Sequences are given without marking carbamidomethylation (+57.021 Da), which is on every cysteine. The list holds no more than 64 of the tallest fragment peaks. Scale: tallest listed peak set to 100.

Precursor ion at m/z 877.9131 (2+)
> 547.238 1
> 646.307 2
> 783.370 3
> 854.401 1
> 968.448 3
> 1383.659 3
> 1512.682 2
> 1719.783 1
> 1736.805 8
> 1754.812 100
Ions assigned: 547.238 [y4]; 646.307 [y5 +V]; 783.370 [y6 +H]; 854.401 [y7 +A]; 968.448 [y8 +N]; 1383.659 [y13]; 1512.682 [y14 +E]; 1754.812 [precursor]
Possible sequences:
#1 EIEGSSALNAHVNEER	0.90
Modified residues: none
Formula: C71H115N23O29
Calculated monoisotopic mass: 1753.8231 Da
Intensity explained: 93%
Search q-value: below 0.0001
Protein: LsmAD domain-containing protein (PDIGIT_LOCUS11403, A0A9W4ULP9)
Location: 298-313
Precursor neutral mass: 1753.812 Da
Stretches of unproven order: E1-I2, G4-L8, N13-R16

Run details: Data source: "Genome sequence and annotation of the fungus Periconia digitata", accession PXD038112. The material is from Periconia digitata. Recorded for this sample: strain: Y3 (CNCM I-4278); material: mycelium. The enzyme used for digestion was trypsin. Instrument used: timsTOF Pro.